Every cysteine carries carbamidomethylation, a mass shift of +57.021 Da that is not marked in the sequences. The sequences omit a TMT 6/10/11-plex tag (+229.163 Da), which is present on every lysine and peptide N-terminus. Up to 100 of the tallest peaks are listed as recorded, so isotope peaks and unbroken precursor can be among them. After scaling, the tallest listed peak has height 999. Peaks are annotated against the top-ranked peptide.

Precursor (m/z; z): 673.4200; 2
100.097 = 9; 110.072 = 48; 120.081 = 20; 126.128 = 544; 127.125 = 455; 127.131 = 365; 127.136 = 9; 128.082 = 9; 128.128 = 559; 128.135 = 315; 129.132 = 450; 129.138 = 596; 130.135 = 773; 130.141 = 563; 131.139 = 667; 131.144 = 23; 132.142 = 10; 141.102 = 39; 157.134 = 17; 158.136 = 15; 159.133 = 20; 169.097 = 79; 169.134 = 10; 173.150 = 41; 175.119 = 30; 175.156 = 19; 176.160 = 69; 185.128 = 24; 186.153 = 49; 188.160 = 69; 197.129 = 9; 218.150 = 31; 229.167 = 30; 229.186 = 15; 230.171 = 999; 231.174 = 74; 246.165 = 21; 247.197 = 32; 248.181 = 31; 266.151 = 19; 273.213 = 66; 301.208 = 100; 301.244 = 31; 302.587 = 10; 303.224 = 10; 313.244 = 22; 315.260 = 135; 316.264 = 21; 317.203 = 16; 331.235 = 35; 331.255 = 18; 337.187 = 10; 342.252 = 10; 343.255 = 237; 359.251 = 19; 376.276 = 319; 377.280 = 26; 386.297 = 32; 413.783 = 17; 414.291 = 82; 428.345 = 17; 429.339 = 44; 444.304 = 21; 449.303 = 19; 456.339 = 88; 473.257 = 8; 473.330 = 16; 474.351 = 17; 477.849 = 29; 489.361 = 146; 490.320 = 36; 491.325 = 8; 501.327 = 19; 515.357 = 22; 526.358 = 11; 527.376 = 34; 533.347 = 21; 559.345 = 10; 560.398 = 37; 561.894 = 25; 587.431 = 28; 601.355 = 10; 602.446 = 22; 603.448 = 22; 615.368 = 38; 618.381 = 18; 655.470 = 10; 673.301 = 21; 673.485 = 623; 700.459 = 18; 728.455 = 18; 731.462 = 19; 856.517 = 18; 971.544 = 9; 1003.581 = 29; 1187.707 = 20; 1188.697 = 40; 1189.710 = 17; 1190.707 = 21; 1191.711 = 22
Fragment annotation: 376.276 is y1 +K, 490.320 is y2 +N, 618.381 is y3 +Q, 731.462 is y4 +L, 1003.581 is y7 +TGN, 343.255 is b1 +L, 444.304 is b2 +T, 501.327 is b3 +G, 615.368 is b4 +N, 728.455 is b5 +L, 856.517 is b6 +Q, 359.251 is y1-NH3, 601.355 is y3-NH3, 315.260 is a1, 473.330 is a3, 700.459 is a5, 230.171 is whole tag, 126.128 is reporter ion, 127.125 is reporter ion, 127.131 is reporter ion, 127.136 is reporter ion, 128.128 is reporter ion, 128.135 is reporter ion, 129.132 is reporter ion, 129.138 is reporter ion, 130.135 is reporter ion, 130.141 is reporter ion, 131.139 is reporter ion, 131.144 is reporter ion, 132.142 is reporter ion M+1, 231.174 is whole tag M+1, 316.264 is a1 M+1, 377.280 is y1 M+1, 491.325 is y2 M+1
Top candidate: LTGNLQNK (99%)
Error: +9.2 ppm | Cleavages seen: 7 of 7 | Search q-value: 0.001 | Protein match: Metadherin (Mtdh, F6QHD1) | Protein's organism: Mus musculus

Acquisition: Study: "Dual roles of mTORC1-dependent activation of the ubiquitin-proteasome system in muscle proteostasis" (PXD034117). The material is from Mus musculus. Sample conditions: material: skeletal muscle. Digestion was done with trypsin. For these measurements the instrument was Q Exactive HF.